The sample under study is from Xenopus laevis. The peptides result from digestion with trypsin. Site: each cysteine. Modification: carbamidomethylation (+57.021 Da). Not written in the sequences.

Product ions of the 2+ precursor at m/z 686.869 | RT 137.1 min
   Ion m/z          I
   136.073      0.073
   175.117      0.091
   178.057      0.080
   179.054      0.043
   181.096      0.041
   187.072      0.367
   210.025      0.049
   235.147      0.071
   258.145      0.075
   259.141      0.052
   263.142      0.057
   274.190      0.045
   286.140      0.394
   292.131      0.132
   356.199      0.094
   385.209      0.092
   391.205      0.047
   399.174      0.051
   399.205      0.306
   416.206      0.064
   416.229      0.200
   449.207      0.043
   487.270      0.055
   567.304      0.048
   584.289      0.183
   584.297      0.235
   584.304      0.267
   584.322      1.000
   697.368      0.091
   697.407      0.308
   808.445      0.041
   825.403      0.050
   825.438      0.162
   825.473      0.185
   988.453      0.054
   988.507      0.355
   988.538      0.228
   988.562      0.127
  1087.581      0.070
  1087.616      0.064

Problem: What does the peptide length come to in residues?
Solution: It contains 13 residues.

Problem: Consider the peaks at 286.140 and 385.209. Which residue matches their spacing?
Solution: Taking the difference yields 99.069, in agreement with valine (V), residue mass 99.068.

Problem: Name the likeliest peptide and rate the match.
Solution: GEVVYQLPAPGSR
Chance of being right: 99%

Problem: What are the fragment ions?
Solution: 136.07 [imm Y], 175.12 [y1], 187.07 [b2], 235.15 [internal VY-CO], 258.15 [a3], 263.14 [internal VY], 286.14 [b3], 292.13 [internal YQ], 385.21 [b4], 391.21 [internal VYQ], 399.21 [y4-NH3], 416.23 [y4], 487.27 [y5], 567.30 [y6-NH3], 584.32 [y6], 697.41 [y7], 808.45 [y8-NH3], 825.47 [y8], 988.51 [y9], 1087.58 [y10]

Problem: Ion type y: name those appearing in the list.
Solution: y1, y4, y5, y6, y7, y8, y9 and y10.

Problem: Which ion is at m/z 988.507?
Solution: It is y9 at m/z 988.507: the last 9 residues (YQLPAPGSR), charge 1+.

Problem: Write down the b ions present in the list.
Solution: b2, b3 and b4.